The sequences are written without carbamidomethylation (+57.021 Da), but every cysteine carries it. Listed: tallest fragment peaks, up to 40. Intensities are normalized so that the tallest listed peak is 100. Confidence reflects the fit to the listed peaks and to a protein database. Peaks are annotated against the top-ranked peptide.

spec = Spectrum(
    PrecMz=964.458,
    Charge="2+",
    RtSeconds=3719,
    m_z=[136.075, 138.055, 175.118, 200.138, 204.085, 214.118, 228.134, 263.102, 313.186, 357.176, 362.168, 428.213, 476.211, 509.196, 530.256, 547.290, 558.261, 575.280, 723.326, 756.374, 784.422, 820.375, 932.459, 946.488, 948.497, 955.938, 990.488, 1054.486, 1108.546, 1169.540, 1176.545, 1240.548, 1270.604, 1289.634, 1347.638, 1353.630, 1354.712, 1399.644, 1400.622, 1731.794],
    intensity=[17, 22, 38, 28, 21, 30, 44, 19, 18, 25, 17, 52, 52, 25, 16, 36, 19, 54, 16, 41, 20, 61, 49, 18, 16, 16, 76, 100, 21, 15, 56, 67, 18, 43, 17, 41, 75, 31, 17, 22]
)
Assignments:
- 175.118: y1
- 723.326: y5
- 820.375: y6
- 1054.486: y8
- 1240.548: y10
- 1353.630: y11
- 263.102: b2
- 362.168: b3
- 476.211: b4
- 575.280: b5
- 1108.546: b10
- 756.374: y6-CH4SO
- 990.488: y8-CH4SO
- 1176.545: y10-CH4SO
- 1289.634: y11-CH4SO
- 547.290: a5
- 932.459: precursor-CH4SO 2+
- 955.938: precursor-NH3 2+
- 214.118: internal-VN
- 313.186: internal-VNV
- 428.213: internal-DVNV
Peptide candidates:
- FDVNVIGEPHPTM[Oxidation]NWR (0.99)
PTMs: oxidation on M13
Calculated mass: 1926.9047 Da
Explained intensity: 66%
Bond coverage: 9 of 15
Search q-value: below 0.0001
Neutral mass: 1926.901 Da
Stretches of unproven order: F1-D2, G7-E8, P9-H10, T12-W15

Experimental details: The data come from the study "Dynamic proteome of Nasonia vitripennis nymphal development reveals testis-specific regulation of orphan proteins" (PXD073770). Derived from Nasonia vitripennis. Proteins were cut into peptides with trypsin. Analysis was carried out on Q Exactive HF.